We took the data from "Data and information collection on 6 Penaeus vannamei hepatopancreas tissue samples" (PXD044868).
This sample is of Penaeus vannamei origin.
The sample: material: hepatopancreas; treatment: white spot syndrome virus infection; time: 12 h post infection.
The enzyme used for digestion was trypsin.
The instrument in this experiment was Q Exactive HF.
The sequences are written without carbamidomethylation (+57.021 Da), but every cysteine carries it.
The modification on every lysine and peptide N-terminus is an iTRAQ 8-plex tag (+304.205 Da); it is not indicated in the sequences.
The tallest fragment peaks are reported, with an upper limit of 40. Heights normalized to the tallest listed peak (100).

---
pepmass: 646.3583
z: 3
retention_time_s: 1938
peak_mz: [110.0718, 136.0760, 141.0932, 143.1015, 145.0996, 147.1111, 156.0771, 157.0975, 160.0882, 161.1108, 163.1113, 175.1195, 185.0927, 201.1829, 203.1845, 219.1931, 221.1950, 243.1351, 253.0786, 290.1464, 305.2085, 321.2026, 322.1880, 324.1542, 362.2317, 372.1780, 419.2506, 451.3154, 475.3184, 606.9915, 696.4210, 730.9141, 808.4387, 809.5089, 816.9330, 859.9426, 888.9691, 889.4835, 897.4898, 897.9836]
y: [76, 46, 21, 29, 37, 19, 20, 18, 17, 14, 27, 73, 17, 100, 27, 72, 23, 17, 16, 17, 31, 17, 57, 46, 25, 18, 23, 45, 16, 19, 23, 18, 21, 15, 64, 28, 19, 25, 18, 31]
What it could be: {"GLTEGEKYEFR": "90%"}
PTMs: only the fixed ones | Monoisotopic mass: 1936.0516 Da | Share of listed intensity explained: 19% | Cleavages seen: 4 of 10 | Species: Penaeus vannamei | Measured neutral mass: 1936.053 Da
Explained peaks: 175.1195 (y(1)), 322.1880 (y(2)), 362.2317 (b(1)), 475.3184 (b(2)), 808.4387 (b(9)^2), 136.0760 (immonium Y)